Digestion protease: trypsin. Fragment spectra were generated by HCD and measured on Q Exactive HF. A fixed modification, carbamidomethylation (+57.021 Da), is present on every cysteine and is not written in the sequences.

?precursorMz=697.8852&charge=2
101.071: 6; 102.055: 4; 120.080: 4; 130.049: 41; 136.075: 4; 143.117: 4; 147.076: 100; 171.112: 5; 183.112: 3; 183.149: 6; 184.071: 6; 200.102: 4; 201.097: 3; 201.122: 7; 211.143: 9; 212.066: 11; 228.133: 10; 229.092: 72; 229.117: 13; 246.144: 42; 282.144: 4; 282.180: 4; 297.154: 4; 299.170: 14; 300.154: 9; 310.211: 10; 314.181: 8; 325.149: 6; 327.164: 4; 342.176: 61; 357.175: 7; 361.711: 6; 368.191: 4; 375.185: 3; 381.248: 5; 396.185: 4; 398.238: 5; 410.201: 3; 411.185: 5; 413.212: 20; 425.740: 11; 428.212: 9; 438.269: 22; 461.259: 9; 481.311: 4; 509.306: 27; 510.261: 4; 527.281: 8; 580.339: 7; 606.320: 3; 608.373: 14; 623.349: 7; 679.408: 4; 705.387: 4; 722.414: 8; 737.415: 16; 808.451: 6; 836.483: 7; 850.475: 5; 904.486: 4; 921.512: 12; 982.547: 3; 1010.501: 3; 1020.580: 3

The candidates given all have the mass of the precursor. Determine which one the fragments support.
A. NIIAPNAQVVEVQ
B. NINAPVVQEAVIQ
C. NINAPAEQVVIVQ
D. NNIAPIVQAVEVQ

D, peptide NNIAPIVQAVEVQ. A count of matched b and y ions gives 8 for A, 6 for B, 7 for C and 13 for D.

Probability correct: 0.99
Annotation:
147.076,y1 +Q
246.144,y2 +V
375.185,y3 +E
982.547,y9
229.092,b2 +NN
342.176,b3 +I
413.212,b4 +A
510.261,b5 +P
623.349,b6 +I
722.414,b7 +V
850.475,b8 +Q
921.512,b9 +A
1020.580,b10 +V
130.049,y1-17
228.133,y2-18
229.117,y2-17
357.175,y3-18
527.281,y5-18
212.066,b2-17
325.149,b3-17
396.185,b4-17
606.320,b6-17
705.387,b7-17
904.486,b9-17
201.097,a2
314.181,a3
143.117,internal AV-28
171.112,internal AV
183.149,internal PI-28
200.102,internal QA
211.143,internal PI
282.144,internal AVE-18
282.180,internal IAP
299.170,internal NIA
300.154,internal AVE
310.211,internal PIV
381.248,internal APIV
398.238,internal VQAV
428.212,internal QAVE
438.269,internal PIVQ
509.306,internal PIVQA
608.373,internal PIVQAV
101.071,imm(Q)
102.055,imm(E)